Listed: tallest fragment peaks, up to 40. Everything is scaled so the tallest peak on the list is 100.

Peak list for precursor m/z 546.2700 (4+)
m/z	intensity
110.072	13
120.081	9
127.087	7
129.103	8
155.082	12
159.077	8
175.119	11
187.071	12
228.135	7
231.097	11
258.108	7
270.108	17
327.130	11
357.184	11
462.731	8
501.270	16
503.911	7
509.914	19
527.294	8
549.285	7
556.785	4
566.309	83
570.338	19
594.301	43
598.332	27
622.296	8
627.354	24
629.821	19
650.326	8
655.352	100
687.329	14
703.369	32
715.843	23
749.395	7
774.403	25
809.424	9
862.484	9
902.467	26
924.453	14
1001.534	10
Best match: [+42.0106]-ASRLGAGPGDAGEVQAHPFFR
Reliability: highly likely
Not ruled out: none
Mass error: -9.5 ppm; Matched intensity: 92%; Bonds covered: 14 of 20; Protein: Ribosomal protein S6 kinase beta-1 (RPS6KB1, P23443); Organism: Homo sapiens
Fragment matches: b7 = 655.352; y4 = 566.309; y10++ = 594.301; y5 = 703.369; b6 = 598.332; y7 = 902.467; y6 = 774.403; a7 = 627.354; y13++ = 715.843; y11++ = 629.821; a6 = 570.338; y14+++ = 509.914; internal-PGD = 270.108; y8++ = 501.270; y12++ = 687.329; b10 = 924.453; imm(H) = 110.072; internal-GP = 155.082; internal-DA = 187.071; internal-GPGD = 327.130; b3 = 357.184; y1 = 175.119; y8 = 1001.534; b9 = 809.424; imm(F) = 120.081; b10++ = 462.731; b5 = 527.294; internal-DA-CO = 159.077; internal-VQ = 228.135; internal-GP-CO = 127.087; y4-NH3 = 549.285; internal-AGE = 258.108; y9-H2O++ = 556.785

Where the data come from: Sample from Homo sapiens. Spectra were acquired by HCD fragmentation.